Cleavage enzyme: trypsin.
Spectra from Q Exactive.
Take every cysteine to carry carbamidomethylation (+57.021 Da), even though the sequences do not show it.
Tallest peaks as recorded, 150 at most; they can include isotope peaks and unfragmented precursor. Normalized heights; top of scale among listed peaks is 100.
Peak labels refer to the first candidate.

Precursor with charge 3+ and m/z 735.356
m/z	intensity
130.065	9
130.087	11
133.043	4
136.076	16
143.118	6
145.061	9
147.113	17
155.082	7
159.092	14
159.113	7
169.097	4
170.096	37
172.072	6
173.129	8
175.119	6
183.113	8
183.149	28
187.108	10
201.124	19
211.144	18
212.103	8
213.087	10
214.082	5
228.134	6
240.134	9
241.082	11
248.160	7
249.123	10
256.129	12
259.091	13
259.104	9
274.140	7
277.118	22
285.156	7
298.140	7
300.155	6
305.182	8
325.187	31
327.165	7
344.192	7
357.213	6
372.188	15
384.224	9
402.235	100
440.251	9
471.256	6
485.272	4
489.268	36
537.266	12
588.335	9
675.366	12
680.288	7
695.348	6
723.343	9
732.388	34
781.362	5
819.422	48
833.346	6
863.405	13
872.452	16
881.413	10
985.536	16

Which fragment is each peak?
147.11  y1 +K
248.16  y2 +T
305.18  y3 +G
402.24  y4 +P
489.27  y5 +S
588.34  y6 +V
675.37  y7 +S
732.39  y8 +G
819.42  y9 +S
211.14  b2 +PI
325.19  b3 +N
537.27  b5 +PD
723.34  b6 +W
881.41  b8 +GT
130.09  y1-17
384.22  y4-18
471.26  y5-18
863.41  b8-18
183.15  a2
695.35  a6
145.06  int(SG)
155.08  int(PG)
159.11  int(VS-28)
169.10  int(VS-18)
187.11  int(VS)
212.10  int(NP)
213.09  int(PD)
228.13  int(IN)
241.08  int(EE-18)
249.12  int(TF)
256.13  int(PGT)
259.09  int(EE)
274.14  int(SVS)
277.12  int(FE)
159.09  immonium W

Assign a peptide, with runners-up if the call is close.
* PINPDWGTFEEVSGSVSPGTK, high

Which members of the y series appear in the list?
y1, y2, y3, y4, y5, y6, y7, y8 and y9.

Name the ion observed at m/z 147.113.
m/z 147.113, ion y1, the last residue (K), charge 1+.